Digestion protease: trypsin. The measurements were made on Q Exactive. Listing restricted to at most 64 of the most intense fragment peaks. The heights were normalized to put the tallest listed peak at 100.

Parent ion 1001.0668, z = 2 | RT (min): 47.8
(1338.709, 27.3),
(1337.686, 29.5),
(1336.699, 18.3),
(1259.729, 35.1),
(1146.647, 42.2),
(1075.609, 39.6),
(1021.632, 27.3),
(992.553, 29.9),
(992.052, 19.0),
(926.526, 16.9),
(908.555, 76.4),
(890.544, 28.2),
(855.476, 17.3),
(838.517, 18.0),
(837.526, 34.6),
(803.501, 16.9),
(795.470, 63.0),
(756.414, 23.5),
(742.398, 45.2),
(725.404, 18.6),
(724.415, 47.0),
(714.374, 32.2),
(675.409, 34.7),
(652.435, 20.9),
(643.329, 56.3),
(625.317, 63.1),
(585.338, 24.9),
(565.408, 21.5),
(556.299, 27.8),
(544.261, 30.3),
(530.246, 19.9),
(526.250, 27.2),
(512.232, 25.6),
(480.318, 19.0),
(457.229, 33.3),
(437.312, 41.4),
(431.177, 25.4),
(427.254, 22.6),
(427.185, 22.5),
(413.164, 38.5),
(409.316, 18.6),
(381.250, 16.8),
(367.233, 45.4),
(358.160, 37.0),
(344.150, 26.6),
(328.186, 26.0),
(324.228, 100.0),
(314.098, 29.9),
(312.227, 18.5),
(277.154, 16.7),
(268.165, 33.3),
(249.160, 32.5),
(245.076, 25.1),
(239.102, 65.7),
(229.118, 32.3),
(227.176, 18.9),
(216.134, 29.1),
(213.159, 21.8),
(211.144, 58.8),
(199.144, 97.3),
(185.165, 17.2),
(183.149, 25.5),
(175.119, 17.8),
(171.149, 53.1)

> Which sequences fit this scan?
- VVIDESVIAGQSKPLLIYG - firm

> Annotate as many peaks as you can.
| m/z | ion |
|---|---|
| 171.149 | a2 |
| 199.144 | b2 |
| 239.102 | y2 |
| 312.227 | b3 |
| 324.228 | internal-PLL |
| 328.186 | internal-VID |
| 358.160 | internal-IDE |
| 427.254 | b4 |
| 431.177 | internal-DESV |
| 437.312 | internal-PLLI |
| 457.229 | internal-VIDE |
| 556.299 | b5 |
| 625.317 | b6-H2O |
| 643.329 | b6 |
| 675.409 | y6 |
| 742.398 | b7 |
| 803.501 | y7 |
| 855.476 | b8 |
| 890.544 | y8 |
| 926.526 | b9 |
| 992.052 | p-H2O(2+) |
| 992.553 | p-NH3(2+) |
| 1075.609 | y10 |
| 1146.647 | y11 |
| 1259.729 | y12 |

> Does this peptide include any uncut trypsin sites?
Zero.